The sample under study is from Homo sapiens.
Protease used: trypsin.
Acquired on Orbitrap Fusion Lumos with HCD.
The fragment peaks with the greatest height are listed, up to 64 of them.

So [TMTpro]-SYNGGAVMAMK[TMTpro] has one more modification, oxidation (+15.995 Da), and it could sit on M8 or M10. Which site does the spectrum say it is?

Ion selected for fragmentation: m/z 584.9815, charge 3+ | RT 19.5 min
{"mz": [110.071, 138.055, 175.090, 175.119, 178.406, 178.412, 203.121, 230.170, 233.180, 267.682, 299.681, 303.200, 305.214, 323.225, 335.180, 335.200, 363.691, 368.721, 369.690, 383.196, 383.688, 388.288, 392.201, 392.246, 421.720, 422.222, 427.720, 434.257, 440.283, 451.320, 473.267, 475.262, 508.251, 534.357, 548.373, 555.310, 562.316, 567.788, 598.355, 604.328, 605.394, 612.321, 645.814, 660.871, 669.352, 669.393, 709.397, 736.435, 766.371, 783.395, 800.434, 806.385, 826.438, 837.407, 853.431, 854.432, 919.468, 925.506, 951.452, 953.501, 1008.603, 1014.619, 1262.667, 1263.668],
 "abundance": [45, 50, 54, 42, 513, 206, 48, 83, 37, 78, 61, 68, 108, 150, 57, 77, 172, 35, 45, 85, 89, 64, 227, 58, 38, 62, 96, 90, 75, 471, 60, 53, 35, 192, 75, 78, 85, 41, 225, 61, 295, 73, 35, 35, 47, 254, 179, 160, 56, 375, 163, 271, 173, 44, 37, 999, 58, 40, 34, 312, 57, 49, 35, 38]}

A modification at M10 accounts for y3++ at 335.200, y2+ at 598.355 and y3+ at 669.393, whereas one at M8 does not. It is on M10, making the peptide [TMTpro]-SYNGGAVMAM[Oxidation]K[TMTpro].

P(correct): 99%
Peak labels: y2-CH4SO++ 267.682, y2++ 299.681, y3-CH4SO++ 303.200, intact tag 305.214, y3++ 335.200, b1+ 392.246, y1+ 451.320, y2-CH4SO+ 534.357, b2+ 555.310, y2+ 598.355, y3-CH4SO+ 605.394, b3+ 669.352, y3+ 669.393, y4-CH4SO+ 736.435, b5-NH3+ 766.371, b5+ 783.395, y4+ 800.434, a6+ 826.438, b6-NH3+ 837.407, b6+ 854.432, a7+ 925.506, b7+ 953.501